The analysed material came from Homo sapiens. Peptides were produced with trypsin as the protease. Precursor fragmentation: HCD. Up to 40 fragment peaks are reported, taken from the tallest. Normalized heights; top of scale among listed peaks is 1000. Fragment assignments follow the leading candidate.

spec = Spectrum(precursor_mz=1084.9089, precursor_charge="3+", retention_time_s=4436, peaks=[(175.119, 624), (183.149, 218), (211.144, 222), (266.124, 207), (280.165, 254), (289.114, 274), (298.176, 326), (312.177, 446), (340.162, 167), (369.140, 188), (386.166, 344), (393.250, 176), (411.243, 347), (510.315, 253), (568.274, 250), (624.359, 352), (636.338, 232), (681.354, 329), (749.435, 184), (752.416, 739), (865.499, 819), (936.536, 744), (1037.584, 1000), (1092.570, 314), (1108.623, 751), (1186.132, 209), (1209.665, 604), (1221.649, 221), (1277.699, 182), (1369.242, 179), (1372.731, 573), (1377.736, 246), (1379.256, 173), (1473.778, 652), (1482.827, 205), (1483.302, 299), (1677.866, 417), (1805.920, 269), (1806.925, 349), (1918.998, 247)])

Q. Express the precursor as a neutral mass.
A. 3251.705 Da, from (m/z − 1.00728) × 3.

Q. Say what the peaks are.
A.
| m/z | ion |
|---|---|
| 1037.584 | y9 |
| 865.499 | y7 |
| 1108.623 | y10 |
| 936.536 | y8 |
| 752.416 | y6 |
| 1473.778 | y13 |
| 175.119 | y1 |
| 1209.665 | y11 |
| 1372.731 | y12 |
| 312.177 | y2 |
| 1677.866 | y15 |
| 624.359 | y5 |
| 1806.925 | y16 13C |
| 411.243 | y3 |
| 386.166 | b4 |
| 681.354 | b7-18 |
| 298.176 | int PLS |
| 1092.570 | y19^2 |
| 289.114 | b3 |
| 1805.920 | y16 |
| 280.165 | int PLS-18 |
| 510.315 | y4 |
| 568.274 | b6-18 |
| 1918.998 | y17 |
| 1377.736 | y25^2 |
| 211.144 | int PL |
| 183.149 | int PL-28 |
| 266.124 | int HQ |
| 369.140 | b4-17 |

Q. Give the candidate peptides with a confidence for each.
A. SSNPLSLLASVHQLQGFTYTATAIQNVVHR
Confidence: 0.99

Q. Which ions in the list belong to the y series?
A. y1, y2, y3, y4, y5, y6, y7, y8, y9, y10, y11, y12, y13, y15, y16, y17, y19 and y25.